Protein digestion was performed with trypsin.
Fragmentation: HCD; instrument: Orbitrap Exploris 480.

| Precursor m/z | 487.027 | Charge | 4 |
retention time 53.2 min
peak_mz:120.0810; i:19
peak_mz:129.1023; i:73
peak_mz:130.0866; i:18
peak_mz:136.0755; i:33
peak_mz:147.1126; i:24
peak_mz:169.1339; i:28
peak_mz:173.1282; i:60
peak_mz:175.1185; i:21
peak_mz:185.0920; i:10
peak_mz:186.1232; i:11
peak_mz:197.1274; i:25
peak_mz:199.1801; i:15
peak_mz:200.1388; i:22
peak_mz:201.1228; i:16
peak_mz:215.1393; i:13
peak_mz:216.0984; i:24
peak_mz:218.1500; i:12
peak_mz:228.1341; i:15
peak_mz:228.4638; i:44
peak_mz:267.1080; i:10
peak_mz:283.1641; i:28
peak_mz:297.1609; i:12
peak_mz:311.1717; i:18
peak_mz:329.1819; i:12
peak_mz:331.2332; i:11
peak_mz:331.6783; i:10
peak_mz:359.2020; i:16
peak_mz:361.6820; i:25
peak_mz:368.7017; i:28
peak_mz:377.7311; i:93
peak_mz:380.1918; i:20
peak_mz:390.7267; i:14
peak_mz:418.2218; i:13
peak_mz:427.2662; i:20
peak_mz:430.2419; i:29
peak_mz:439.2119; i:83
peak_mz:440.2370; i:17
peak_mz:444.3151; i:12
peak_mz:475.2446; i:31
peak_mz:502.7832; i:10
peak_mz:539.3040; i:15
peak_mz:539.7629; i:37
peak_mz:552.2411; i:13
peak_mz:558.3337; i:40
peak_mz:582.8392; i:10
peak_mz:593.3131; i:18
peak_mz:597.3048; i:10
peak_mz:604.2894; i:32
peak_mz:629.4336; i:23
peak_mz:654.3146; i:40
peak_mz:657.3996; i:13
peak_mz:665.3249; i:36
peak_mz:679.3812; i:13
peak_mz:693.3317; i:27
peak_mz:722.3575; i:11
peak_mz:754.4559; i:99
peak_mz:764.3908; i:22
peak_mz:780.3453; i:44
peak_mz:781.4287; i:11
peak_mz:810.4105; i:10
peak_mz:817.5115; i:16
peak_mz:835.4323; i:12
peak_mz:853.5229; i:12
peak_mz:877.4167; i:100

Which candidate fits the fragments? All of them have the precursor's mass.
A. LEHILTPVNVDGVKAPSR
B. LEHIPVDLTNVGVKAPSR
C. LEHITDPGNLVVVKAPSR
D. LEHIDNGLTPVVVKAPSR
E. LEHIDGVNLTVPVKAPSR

E fits best.

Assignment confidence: 99%
Peaks accounted for: {"754.4559": "y7", "377.7311": "y7^2", "558.3337": "y5", "665.3249": "b6", "430.2419": "y4", "764.3908": "b7", "175.1185": "y1", "380.1918": "b3", "427.2662": "y8^2", "311.1717": "int(NLT-H2O)", "359.2020": "y3", "215.1393": "a2", "657.3996": "y6", "329.1819": "int(NLT)", "853.5229": "y8", "582.8392": "y11-NH3^2"}
Looks chimeric with: AERVHELNEEIGKLLAK (4+, m/z 488.03): y1 147.1126, y2 218.1500, y3 331.2332, y4 444.3151, b5 593.3131, y6 629.4336, b6 722.3575